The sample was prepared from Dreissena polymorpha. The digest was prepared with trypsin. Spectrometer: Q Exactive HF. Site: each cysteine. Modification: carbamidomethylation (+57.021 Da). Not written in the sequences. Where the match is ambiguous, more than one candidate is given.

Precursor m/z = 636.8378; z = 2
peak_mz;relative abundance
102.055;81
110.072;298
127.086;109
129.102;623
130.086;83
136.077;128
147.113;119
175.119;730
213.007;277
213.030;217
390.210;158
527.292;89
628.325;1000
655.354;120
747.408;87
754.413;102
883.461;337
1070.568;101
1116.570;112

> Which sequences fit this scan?
RGLAEQVESQR 0.99

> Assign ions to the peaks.
y(1)+: 175.12
y(3)+: 390.21
y(10)+: 1116.57
b(5)+: 527.29
b(6)+: 655.35
b(7)+: 754.41
b(8)+: 883.46
precursor-NH3++: 628.33
imm E: 102.06

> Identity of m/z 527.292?
m/z 527.292 represents b(5)+, namely the first 5 residues (RGLAE), charge 1+.